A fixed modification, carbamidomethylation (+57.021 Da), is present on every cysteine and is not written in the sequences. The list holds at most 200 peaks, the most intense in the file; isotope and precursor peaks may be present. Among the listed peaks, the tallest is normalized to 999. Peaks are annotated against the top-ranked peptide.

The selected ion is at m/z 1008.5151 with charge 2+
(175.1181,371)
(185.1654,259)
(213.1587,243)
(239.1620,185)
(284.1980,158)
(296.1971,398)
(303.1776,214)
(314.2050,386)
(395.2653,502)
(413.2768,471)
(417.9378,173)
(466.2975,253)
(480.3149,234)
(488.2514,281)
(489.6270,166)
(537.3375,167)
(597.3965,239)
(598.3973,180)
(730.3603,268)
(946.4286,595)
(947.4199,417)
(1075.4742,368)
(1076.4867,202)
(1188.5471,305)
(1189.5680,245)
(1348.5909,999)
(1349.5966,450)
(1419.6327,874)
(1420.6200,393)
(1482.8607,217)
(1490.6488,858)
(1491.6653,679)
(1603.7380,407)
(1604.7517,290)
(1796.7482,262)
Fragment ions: 175.1181 is y1 +R, 303.1776 is y2 +Q, 488.2514 is y4 +NA, 730.3603 is y6 +NQ, 946.4286 is y8 +SE, 1075.4742 is y9 +E, 1188.5471 is y10 +L, 1348.5909 is y11 +C, 1419.6327 is y12 +A, 1490.6488 is y13 +A, 1603.7380 is y14 +L, 213.1587 is b2 +VI, 314.2050 is b3 +T, 413.2768 is b4 +V, 597.3965 is b6 +LA, 296.1971 is b3-H2O, 395.2653 is b4-H2O, 185.1654 is a2, 284.1980 is int VLA, 598.3973 is b6 iso1, 947.4199 is y8 iso1, 1076.4867 is y9 iso1, 1189.5680 is y10 iso1, 1349.5966 is y11 iso1, 1420.6200 is y12 iso1, 1491.6653 is y13 iso1, 1604.7517 is y14 iso1
Rank 1: VITVLAACLESENQNAQR
Match probability: 99%
PTMs: only the fixed ones; Elemental formula: C83H142N26O30S; Mass error: +2.5 ppm; Share of listed intensity explained: 87%; Neutral mass: 2015.016 Da

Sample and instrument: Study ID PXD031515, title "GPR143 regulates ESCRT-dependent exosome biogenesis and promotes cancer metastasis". organism=Homo sapiens. Run on Q Exactive.